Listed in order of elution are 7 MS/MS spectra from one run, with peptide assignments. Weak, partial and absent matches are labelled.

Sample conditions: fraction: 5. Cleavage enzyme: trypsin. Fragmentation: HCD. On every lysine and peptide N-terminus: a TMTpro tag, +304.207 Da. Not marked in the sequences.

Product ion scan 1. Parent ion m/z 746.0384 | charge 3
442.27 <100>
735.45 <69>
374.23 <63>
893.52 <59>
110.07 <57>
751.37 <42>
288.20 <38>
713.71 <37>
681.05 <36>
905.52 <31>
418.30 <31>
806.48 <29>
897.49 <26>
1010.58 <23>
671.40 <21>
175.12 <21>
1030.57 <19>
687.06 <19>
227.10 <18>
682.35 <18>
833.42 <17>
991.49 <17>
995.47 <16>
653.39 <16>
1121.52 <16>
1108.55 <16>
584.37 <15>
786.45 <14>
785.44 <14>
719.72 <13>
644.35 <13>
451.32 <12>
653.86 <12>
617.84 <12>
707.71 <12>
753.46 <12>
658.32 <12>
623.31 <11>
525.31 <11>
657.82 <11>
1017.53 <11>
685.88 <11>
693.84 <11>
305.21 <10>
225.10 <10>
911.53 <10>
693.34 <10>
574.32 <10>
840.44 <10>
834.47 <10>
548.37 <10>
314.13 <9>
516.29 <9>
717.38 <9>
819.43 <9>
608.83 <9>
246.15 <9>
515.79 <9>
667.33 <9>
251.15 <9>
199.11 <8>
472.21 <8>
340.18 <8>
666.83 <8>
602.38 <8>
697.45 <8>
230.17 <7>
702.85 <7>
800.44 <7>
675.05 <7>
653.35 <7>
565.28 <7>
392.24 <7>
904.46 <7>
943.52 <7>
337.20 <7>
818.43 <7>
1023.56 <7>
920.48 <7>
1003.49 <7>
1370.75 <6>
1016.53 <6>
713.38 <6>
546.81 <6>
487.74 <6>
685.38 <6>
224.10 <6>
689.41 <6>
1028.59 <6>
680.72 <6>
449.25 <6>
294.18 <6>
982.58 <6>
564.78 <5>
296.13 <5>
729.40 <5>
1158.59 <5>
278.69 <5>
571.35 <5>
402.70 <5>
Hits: {"S(+79.97)PISPELHSAPLT(+79.97)PVAR": "very strong"}
Assignments:
| m/z | ion |
|---|---|
| 110.07 | imm(H) |
| 175.12 | y(1) |
| 199.11 | internal PE-CO |
| 225.10 | internal HS |
| 227.10 | internal PE |
| 246.15 | y(2) |
| 251.15 | internal LH |
| 296.13 | internal HSA |
| 305.21 | tag ion |
| 314.13 | internal SPE |
| 340.18 | internal PEL |
| 442.27 | y(4) |
| 472.21 | b(1) |
| 487.74 | y(9)-NH3++ |
| 515.79 | y(10)-H3PO4++ |
| 516.29 | y(10)-H3PO4++ isotope |
| 525.31 | y(5)-H3PO4 |
| 564.78 | y(10)++ |
| 565.28 | y(10)++ isotope |
| 574.32 | b(8)-H3PO4++ |
| 584.37 | b(3)-H3PO4 |
| 617.84 | b(9)-H3PO4++ |
| 623.31 | b(8)++ |
| 653.35 | b(10)-H3PO4++ |
| 657.82 | b(9)-H2O++ |
| 658.32 | b(9)-H2O++ isotope |
| 666.83 | b(9)++ |
| 667.33 | b(9)++ isotope |
| 671.40 | b(4)-H3PO4 |
| 682.35 | b(3) |
| 685.38 | y(13)-H3PO4++ |
| 693.34 | b(10)-H2O++ |
| 693.84 | b(10)-H2O++ isotope |
| 713.38 | parent-H3PO4+++ |
| 735.45 | y(7)-H3PO4 |
| 751.37 | b(4)-H2O |
| 785.44 | y(15)-H3PO4++ |
| 806.48 | y(8)-H3PO4 |
| 833.42 | y(7) |
| 893.52 | y(9)-H3PO4 |
| 897.49 | b(6)-H3PO4 |
| 904.46 | y(8) |
| 991.49 | y(9) |
| 995.47 | b(6) |
| 1010.58 | b(7)-H3PO4 |
| 1030.57 | y(10)-H3PO4 |
| 1108.55 | b(7) |

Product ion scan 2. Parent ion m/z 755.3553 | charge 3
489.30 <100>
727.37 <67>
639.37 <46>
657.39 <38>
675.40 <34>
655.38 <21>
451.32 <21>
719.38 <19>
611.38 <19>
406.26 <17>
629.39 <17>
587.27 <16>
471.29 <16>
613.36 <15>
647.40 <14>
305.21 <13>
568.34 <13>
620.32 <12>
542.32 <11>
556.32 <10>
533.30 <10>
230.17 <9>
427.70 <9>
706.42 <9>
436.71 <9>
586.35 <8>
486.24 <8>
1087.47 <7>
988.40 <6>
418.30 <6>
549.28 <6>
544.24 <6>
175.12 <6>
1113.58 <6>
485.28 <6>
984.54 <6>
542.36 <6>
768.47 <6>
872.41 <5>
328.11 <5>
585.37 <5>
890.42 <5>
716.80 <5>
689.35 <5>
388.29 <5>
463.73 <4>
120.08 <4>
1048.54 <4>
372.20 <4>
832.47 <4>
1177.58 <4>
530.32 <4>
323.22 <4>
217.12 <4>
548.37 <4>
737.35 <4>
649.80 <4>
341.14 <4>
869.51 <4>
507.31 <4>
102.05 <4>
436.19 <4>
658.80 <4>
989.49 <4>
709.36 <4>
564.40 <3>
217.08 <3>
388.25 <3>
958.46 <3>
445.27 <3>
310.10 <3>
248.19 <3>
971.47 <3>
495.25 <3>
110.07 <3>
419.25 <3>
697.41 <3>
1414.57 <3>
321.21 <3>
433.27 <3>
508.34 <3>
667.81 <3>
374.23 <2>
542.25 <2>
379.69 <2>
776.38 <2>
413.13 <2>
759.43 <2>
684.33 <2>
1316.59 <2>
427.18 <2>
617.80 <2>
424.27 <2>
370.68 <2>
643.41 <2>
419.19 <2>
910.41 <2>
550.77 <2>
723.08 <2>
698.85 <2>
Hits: {"NNS(+79.97)SSNVEDTIVALNM(+15.99)R": "weak", "NNSS(+79.97)SNVEDTIVALNM(+15.99)R": "very weak", "NNSSS(+79.97)NVEDTIVALNM(+15.99)R": "very weak"}
Assignments for the leading candidate:
| m/z | ion |
|---|---|
| 102.05 | imm(E) |
| 175.12 | y(1) |
| 305.21 | tag ion |
| 372.20 | y(3)-CH4SO |
| 419.25 | b(1) |
| 436.19 | y(3) |
| 485.28 | y(4)-CH4SO |
| 533.30 | b(2) |
| 549.28 | y(4) |
| 556.32 | y(5)-CH4SO |
| 620.32 | y(5) |
| 655.38 | y(6)-CH4SO |
| 689.35 | b(4)-H3PO4 |
| 719.38 | y(6) |
| 768.47 | y(7)-CH4SO |
| 776.38 | b(5)-H3PO4 |
| 832.47 | y(7) |
| 869.51 | y(8)-CH4SO |
| 890.42 | b(6)-H3PO4 |
| 984.54 | y(9)-CH4SO |
| 988.40 | b(6) |
| 989.49 | b(7)-H3PO4 |
| 1048.54 | y(9) |
| 1087.47 | b(7) |
| 1113.58 | y(10)-CH4SO |
| 1177.58 | y(10) |
| 1414.57 | b(10)-H2O |

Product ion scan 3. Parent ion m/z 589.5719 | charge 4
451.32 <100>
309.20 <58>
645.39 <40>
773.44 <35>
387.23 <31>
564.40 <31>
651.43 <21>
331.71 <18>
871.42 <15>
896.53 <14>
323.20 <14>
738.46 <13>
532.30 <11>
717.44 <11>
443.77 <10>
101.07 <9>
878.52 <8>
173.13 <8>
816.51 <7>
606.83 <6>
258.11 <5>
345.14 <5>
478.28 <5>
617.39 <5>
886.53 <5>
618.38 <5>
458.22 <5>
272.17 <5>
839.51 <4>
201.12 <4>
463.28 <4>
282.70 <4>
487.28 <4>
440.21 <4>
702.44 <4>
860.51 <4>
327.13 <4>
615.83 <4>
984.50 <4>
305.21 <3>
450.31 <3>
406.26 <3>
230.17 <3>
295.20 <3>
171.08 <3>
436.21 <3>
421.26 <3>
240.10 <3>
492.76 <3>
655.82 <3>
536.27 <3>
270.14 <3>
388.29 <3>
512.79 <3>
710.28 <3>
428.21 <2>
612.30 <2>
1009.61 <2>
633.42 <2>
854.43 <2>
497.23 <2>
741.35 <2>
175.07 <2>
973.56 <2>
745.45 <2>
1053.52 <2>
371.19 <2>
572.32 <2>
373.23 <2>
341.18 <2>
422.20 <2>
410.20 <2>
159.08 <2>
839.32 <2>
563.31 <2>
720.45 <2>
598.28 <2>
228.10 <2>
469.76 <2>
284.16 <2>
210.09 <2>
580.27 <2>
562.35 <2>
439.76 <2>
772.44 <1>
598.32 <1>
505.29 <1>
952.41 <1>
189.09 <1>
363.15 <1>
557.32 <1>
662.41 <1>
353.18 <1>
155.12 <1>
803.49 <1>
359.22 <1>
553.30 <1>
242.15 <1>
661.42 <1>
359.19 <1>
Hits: {"TGS(+79.97)LQLSSTSIGTSSLK": "very strong"}
Assignments:
| m/z | ion |
|---|---|
| 101.07 | imm(Q) |
| 159.08 | internal GT |
| 171.08 | internal ST-H2O |
| 173.13 | internal LS-CO |
| 175.07 | internal SS |
| 189.09 | internal ST |
| 201.12 | internal LS |
| 242.15 | internal LQ |
| 282.70 | y(2)++ |
| 305.21 | tag ion |
| 359.19 | internal TSIG |
| 363.15 | internal SSTS |
| 406.26 | b(1) |
| 439.76 | y(6)-H2O++ |
| 451.32 | y(1) |
| 463.28 | b(2) |
| 532.30 | b(3)-H3PO4 |
| 564.40 | y(2) |
| 633.42 | y(3)-H2O |
| 645.39 | b(4)-H3PO4 |
| 651.43 | y(3) |
| 720.45 | y(4)-H2O |
| 738.46 | y(4) |
| 773.44 | b(5)-H3PO4 |
| 839.51 | y(5) |
| 871.42 | b(5) |
| 878.52 | y(6)-H2O |
| 886.53 | b(6)-H3PO4 |
| 896.53 | y(6) |
| 973.56 | b(7)-H3PO4 |
| 984.50 | b(6) |
| 1009.61 | y(7) |
| 1053.52 | b(7)-H2O |

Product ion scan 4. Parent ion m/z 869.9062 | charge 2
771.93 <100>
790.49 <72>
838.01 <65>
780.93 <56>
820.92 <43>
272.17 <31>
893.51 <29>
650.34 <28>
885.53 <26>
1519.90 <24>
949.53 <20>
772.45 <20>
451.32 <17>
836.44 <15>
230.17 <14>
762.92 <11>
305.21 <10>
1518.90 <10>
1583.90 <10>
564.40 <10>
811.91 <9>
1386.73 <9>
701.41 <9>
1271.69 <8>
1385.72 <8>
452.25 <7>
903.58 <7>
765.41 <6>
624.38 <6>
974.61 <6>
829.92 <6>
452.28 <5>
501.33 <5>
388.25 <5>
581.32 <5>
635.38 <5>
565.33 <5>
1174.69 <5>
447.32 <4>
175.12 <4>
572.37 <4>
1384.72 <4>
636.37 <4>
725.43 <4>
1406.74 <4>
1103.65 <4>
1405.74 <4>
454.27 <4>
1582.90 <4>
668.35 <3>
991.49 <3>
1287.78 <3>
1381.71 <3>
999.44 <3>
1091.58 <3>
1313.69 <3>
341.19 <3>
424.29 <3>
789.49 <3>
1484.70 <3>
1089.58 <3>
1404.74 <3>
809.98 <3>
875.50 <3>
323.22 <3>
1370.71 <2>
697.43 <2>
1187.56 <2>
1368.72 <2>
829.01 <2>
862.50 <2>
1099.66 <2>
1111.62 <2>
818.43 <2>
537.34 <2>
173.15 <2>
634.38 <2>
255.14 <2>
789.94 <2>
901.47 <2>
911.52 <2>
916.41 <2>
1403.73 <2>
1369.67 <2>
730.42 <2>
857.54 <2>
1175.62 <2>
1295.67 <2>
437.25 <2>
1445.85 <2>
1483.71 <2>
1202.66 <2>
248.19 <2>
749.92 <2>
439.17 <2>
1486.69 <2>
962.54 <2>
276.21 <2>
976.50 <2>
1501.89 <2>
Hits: {"FES(+79.97)PATGILS(+79.97)PR": "very strong"}
Assignments:
| m/z | ion |
|---|---|
| 175.12 | y(1) |
| 255.14 | y(2)-NH3 |
| 272.17 | y(2) |
| 305.21 | tag ion |
| 341.19 | y(3)-H3PO4 |
| 424.29 | a(1) |
| 439.17 | y(3) |
| 452.28 | b(1) |
| 454.27 | y(4)-H3PO4 |
| 581.32 | b(2) |
| 624.38 | y(6)-H3PO4 |
| 650.34 | b(3)-H3PO4 |
| 725.43 | y(7)-H3PO4 |
| 818.43 | b(5)-H3PO4 |
| 820.92 | parent-H3PO4++ |
| 893.51 | y(9)-H3PO4 |
| 916.41 | b(5) |
| 976.50 | b(7)-H3PO4 |
| 991.49 | y(9) |
| 999.44 | b(6)-H2O |
| 1089.58 | b(8)-H3PO4 |
| 1187.56 | b(8) |
| 1202.66 | b(9)-H3PO4 |
| 1369.67 | b(10)-H3PO4 |

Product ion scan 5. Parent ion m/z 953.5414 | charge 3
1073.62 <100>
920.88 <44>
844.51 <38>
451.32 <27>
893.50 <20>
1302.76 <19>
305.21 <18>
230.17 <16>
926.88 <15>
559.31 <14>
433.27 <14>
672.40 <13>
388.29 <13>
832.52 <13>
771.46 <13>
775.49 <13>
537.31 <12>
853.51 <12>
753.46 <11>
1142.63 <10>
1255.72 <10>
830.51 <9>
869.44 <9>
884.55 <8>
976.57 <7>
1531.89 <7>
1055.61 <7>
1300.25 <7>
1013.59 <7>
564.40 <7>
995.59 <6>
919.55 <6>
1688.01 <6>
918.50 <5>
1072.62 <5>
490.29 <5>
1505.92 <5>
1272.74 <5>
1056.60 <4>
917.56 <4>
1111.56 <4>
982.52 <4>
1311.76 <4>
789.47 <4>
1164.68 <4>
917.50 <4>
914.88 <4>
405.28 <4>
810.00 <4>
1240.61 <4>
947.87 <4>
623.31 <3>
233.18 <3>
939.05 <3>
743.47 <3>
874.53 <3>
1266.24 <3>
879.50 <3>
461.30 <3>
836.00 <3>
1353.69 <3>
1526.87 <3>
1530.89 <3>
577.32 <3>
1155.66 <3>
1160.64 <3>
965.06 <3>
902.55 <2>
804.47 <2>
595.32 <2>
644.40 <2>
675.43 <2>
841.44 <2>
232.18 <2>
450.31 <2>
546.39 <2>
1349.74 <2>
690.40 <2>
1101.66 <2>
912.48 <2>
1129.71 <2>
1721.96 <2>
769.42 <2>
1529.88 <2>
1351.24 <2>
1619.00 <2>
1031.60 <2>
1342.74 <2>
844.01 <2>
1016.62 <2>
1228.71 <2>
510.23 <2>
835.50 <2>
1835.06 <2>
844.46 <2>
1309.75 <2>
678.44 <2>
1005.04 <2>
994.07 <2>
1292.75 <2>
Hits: {"QGS(+79.97)LVLEELKPGSGPNLK": "strong"}
Assignments:
| m/z | ion |
|---|---|
| 305.21 | tag ion |
| 405.28 | a(1) |
| 433.27 | b(1) |
| 451.32 | y(1) |
| 490.29 | b(2) |
| 510.23 | internal PGSGPN |
| 537.31 | y(8)++ |
| 546.39 | y(2)-H2O |
| 559.31 | b(3)-H3PO4 |
| 564.40 | y(2) |
| 672.40 | b(4)-H3PO4 |
| 675.43 | internal ELK |
| 678.44 | y(3) |
| 753.46 | y(9)++ |
| 771.46 | b(5)-H3PO4 |
| 775.49 | y(4) |
| 804.47 | internal EELK |
| 810.00 | y(10)++ |
| 832.52 | y(5) |
| 841.44 | a(5) |
| 844.51 | b(10)-H3PO4++ |
| 869.44 | b(5) |
| 874.53 | y(11)++ |
| 884.55 | b(6)-H3PO4 |
| 893.50 | b(10)++ |
| 919.55 | y(6) |
| 920.88 | parent-H3PO4+++ |
| 939.05 | y(12)++ |
| 947.87 | parent-NH3+++ |
| 965.06 | b(13)-H3PO4++ |
| 976.57 | y(7) |
| 982.52 | b(6) |
| 995.59 | y(13)++ |
| 1005.04 | b(13)-H2O++ |
| 1013.59 | b(7)-H3PO4 |
| 1055.61 | y(8)-H2O |
| 1056.60 | y(8)-NH3 |
| 1073.62 | y(8) |
| 1101.66 | y(15)++ |
| 1111.56 | b(7) |
| 1142.63 | b(8)-H3PO4 |
| 1155.66 | b(17)-H3PO4++ |
| 1164.68 | y(17)-H3PO4++ |
| 1240.61 | b(8) |
| 1255.72 | b(9)-H3PO4 |
| 1353.69 | b(9) |
| 1505.92 | y(9) |
| 1619.00 | y(10) |
| 1688.01 | b(10)-H3PO4 |

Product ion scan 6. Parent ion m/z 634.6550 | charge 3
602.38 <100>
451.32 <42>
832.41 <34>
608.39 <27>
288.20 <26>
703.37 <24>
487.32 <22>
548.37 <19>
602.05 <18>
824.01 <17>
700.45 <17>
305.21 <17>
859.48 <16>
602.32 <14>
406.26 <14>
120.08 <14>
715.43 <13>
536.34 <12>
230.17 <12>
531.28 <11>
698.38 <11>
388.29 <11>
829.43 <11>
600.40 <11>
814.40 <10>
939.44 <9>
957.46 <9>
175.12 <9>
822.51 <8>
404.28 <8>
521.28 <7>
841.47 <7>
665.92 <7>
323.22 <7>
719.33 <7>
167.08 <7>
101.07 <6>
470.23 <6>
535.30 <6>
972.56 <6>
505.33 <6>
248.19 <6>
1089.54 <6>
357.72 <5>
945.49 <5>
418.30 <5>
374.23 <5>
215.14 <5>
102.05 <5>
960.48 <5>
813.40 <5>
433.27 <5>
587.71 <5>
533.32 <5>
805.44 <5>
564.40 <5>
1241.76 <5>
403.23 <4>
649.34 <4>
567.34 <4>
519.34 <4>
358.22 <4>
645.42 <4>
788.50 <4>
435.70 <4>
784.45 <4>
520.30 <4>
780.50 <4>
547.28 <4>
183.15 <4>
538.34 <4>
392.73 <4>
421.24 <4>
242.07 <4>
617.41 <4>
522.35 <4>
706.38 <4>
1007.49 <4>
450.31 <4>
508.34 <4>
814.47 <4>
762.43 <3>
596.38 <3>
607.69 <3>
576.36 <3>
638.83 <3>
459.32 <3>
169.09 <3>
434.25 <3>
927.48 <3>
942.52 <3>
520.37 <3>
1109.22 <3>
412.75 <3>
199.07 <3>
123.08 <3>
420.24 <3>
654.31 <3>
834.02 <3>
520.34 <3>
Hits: {"S(+79.97)LLDSGLETAQDLR": "strong"}
Assignments:
| m/z | ion |
|---|---|
| 101.07 | imm(Q) |
| 102.05 | imm(E) |
| 175.12 | y(1) |
| 288.20 | y(2) |
| 305.21 | tag ion |
| 403.23 | y(3) |
| 487.32 | b(2)-H3PO4 |
| 531.28 | y(4) |
| 600.40 | b(3)-H3PO4 |
| 602.32 | y(5) |
| 698.38 | b(3) |
| 703.37 | y(6) |
| 715.43 | b(4)-H3PO4 |
| 813.40 | b(4) |
| 814.40 | y(7)-H2O |
| 832.41 | y(7) |
| 859.48 | b(6)-H3PO4 |
| 927.48 | y(8)-H2O |
| 939.44 | b(6)-H2O |
| 945.49 | y(8) |
| 957.46 | b(6) |
| 972.56 | b(7)-H3PO4 |
| 1089.54 | y(10) |

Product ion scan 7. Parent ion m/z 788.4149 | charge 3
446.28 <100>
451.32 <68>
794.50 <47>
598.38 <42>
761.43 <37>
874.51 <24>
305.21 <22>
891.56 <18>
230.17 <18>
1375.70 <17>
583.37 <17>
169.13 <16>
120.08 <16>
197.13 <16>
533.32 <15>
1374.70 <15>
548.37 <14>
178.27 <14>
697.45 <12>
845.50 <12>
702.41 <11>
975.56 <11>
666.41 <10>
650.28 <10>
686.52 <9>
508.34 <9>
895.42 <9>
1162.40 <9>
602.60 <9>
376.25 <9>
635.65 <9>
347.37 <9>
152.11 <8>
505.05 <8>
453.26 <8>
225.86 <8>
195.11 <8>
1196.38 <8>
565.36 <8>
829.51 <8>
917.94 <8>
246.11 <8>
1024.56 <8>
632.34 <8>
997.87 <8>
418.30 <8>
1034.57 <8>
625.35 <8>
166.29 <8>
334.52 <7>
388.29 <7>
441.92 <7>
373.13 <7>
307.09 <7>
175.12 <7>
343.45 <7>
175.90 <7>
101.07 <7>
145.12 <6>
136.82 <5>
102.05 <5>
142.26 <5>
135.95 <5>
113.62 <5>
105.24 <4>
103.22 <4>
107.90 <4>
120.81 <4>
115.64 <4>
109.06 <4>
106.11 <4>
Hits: {"LDLDLTS(+79.97)DSQPPVFK": "weak", "LDLDLTSDS(+79.97)QPPVFK": "weak"}
Assignments for the leading candidate:
| m/z | ion |
|---|---|
| 101.07 | imm(Q) |
| 120.08 | imm(F) |
| 169.13 | internal PV-CO |
| 195.11 | internal PP |
| 197.13 | internal PV |
| 305.21 | tag ion |
| 418.30 | b(1) |
| 446.28 | y(5)++ |
| 451.32 | y(1) |
| 533.32 | b(2) |
| 598.38 | y(2) |
| 697.45 | y(3) |
| 761.43 | b(4) |
| 794.50 | y(4) |
| 874.51 | b(5) |
| 891.56 | y(5) |
| 975.56 | b(6) |
| 1374.70 | b(10)-H3PO4 |
| 1375.70 | b(10)-H3PO4 isotope |